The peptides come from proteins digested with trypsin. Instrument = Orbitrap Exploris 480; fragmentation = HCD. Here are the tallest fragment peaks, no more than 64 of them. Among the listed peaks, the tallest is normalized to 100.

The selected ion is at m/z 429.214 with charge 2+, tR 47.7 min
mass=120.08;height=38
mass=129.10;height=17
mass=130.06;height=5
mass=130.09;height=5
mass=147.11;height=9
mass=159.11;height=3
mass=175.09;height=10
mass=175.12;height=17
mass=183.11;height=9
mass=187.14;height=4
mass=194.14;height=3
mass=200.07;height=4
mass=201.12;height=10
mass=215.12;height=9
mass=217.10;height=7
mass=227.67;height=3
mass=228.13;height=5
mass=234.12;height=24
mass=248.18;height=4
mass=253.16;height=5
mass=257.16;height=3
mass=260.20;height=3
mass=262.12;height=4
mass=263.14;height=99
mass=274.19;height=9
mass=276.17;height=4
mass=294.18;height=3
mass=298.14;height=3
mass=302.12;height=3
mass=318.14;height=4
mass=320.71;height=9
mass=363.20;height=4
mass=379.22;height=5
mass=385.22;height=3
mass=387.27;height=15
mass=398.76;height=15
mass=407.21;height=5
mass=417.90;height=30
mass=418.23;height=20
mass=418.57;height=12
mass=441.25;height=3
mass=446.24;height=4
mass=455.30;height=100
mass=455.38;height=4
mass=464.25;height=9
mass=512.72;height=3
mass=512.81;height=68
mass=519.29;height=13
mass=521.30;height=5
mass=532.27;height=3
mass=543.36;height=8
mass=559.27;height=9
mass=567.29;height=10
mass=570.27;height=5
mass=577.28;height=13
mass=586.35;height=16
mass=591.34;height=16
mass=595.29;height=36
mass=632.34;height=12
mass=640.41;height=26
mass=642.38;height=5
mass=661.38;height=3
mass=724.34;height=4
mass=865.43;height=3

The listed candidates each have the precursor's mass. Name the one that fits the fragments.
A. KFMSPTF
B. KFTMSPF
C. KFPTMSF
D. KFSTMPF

Chosen: D (KFSTMPF).

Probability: 0.85
Assignments:
y2 +PF 263.14
b2 +KF 276.17
b3 +S 363.20
b4 +T 464.25
b5 +M 595.29
b4-H2O 446.24
b5-H2O 577.28
a2 248.18
a5 567.29
imm F 120.08